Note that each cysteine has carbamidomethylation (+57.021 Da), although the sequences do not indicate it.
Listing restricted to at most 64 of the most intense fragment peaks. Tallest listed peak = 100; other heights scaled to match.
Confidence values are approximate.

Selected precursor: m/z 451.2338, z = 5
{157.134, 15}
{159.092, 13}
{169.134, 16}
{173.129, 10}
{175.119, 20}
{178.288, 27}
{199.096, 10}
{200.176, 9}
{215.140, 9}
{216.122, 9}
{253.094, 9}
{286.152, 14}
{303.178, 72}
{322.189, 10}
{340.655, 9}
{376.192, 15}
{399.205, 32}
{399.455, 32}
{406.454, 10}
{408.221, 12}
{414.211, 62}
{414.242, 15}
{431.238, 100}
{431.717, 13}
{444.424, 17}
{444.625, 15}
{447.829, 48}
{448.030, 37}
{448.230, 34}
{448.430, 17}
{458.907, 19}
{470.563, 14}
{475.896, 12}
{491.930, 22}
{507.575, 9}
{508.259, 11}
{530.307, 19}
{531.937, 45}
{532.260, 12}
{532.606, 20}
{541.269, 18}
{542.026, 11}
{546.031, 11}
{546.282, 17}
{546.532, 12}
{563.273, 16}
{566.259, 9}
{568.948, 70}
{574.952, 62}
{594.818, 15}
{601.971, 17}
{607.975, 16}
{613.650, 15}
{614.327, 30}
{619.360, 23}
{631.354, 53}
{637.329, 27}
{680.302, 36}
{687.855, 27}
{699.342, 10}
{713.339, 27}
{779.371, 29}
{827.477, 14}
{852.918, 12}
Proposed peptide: ALHDENVVWHSHPVTVQQR
Confidence: 99%
Theoretical neutral mass: 2251.1246 Da
Mass error: +3.5 ppm
Protein match: Adenylyl-sulfate kinase (cysC, P0A6J2)
Location: 2-20
Fragment matches: y1 (175.119); y2 (303.178); y3 (431.238); y3(2+) (216.122); y4 (530.307); y5 (631.354); y7 (827.477); y7(2+) (414.242); y10(2+) (594.818); y11(2+) (687.855); y11(3+) (458.907); y12(3+) (491.930); b3 (322.189); b5 (566.259); b6 (680.302); b6(2+) (340.655); b7 (779.371); b12(2+) (713.339); b12(3+) (475.896); b14(3+) (541.269); b15(3+) (574.952); b16(3+) (607.975); y2-17 (286.152); y3-17 (414.211); y5-17 (614.327); b15-18(2+) (852.918); a2 (157.134); precursor-17(5+) (447.829); internal HD (253.094); imm(W) (159.092); precursor-17(5+)+i (448.030); precursor-17(5+)+2i (448.230); precursor-17(5+)+3i (448.430)

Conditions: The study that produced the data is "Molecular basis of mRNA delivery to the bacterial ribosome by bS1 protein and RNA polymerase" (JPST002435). The biological material was derived from Escherichia coli. Experimental condition: fraction: peptide SEC fraction 10. Protein cleavage by trypsin. Instrument: Orbitrap Fusion Lumos; fragmentation: HCD.